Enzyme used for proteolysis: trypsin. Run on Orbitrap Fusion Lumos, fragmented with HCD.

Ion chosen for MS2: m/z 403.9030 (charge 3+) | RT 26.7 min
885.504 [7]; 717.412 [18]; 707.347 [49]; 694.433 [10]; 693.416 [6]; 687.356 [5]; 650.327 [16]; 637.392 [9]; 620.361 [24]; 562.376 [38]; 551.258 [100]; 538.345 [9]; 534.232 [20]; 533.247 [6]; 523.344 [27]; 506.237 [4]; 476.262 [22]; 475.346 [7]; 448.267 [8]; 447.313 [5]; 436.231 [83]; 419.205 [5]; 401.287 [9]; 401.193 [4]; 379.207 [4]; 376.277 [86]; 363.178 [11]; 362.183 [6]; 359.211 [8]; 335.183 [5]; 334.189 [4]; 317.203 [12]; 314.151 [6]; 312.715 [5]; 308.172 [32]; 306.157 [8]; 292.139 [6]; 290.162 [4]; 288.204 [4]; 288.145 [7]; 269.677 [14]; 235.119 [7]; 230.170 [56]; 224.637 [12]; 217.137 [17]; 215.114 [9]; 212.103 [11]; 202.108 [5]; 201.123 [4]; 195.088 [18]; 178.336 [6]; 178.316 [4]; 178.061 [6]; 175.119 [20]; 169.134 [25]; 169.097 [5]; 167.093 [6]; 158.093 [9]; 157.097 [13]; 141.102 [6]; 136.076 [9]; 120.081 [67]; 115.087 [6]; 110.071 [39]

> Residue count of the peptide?
Peptide length = 9 residues.

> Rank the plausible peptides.
IGHPAPNFK(+229.16) [99%]

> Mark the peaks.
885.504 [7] y6-17; 717.412 [18] y4-17; 707.347 [49] none; 694.433 [10] none; 693.416 [6] none; 687.356 [5] b7; 650.327 [16] none; 637.392 [9] y3; 620.361 [24] y3-17; 562.376 [38] none; 551.258 [100] none; 538.345 [9] none; 534.232 [20] none; 533.247 [6] none; 523.344 [27] y2; 506.237 [4] none; 476.262 [22] b5; 475.346 [7] none; 448.267 [8] a5; 447.313 [5] none; 436.231 [83] none; 419.205 [5] none; 401.287 [9] none; 401.193 [4] none; 379.207 [4] none; 376.277 [86] y1; 363.178 [11] int(GHPA); 362.183 [6] none; 359.211 [8] y4-17^2; 335.183 [5] none; 334.189 [4] none; 317.203 [12] none; 314.151 [6] none; 312.715 [5] none; 308.172 [32] b3; 306.157 [8] int(HPA); 292.139 [6] int(GHP); 290.162 [4] b3-18; 288.204 [4] none; 288.145 [7] none; 269.677 [14] none; 235.119 [7] none; 230.170 [56] intact tag; 224.637 [12] none; 217.137 [17] none; 215.114 [9] none; 212.103 [11] none; 202.108 [5] none; 201.123 [4] none; 195.088 [18] none; 178.336 [6] none; 178.316 [4] none; 178.061 [6] none; 175.119 [20] none; 169.134 [25] none; 169.097 [5] none; 167.093 [6] none; 158.093 [9] none; 157.097 [13] none; 141.102 [6] none; 136.076 [9] none; 120.081 [67] F immonium; 115.087 [6] none; 110.071 [39] H immonium

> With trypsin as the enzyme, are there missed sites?
The peptide contains none.

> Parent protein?
Peroxiredoxin-1 (PRDX1, Q06830), residues 8 to 16.

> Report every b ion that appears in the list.
b3, b5 and b7.